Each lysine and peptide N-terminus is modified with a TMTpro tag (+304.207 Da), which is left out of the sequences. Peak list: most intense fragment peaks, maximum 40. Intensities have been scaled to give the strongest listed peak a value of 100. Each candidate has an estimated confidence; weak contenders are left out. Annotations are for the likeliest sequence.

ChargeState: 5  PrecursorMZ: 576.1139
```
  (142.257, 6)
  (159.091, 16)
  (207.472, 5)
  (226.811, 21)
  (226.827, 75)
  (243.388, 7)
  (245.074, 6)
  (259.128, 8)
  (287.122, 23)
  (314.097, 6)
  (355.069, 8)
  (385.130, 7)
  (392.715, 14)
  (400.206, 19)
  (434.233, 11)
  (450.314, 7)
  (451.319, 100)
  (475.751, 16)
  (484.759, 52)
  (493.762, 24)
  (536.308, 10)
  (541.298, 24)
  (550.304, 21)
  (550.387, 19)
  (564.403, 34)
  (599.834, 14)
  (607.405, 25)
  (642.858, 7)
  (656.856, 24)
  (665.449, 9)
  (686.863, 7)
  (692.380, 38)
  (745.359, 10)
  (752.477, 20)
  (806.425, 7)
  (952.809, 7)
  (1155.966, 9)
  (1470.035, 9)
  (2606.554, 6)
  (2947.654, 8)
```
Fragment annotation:
ion	m/z
y1	451.319
b6-H2O++	484.759
b10++	692.380
y3	607.405
b6++	493.762
b7-H2O++	541.298
b9++	656.856
b7++	550.304
y2	550.387
imm. W	159.091
b4++	392.715
b8++	599.834
b5-H2O++	434.233
b12++	806.425
internal DE	245.074
Rank 1: DHINTTIVNAIDESAANWGVK
Est. probability: 99%
Runners-up: none close
Mods: only the fixed ones; Chemical formula: C114[13C]14H204N30[15N]4O40; Precursor mass error: +0.2 ppm; Explained intensity: 53%; Taxon: Bdellovibrio bacteriovorus; Neutral mass: 2875.533 Da

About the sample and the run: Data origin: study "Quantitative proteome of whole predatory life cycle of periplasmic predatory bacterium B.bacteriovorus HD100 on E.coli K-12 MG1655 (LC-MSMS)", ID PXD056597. Species of origin: Bdellovibrio bacteriovorus HD100. The sample: strain: HD100 and K-12 MG1655; material: cell pellet; genotype: wild type; medium: Ca/HEPES buffer. Peptides were produced with trypsin as the protease. Recorded on Orbitrap Fusion Lumos.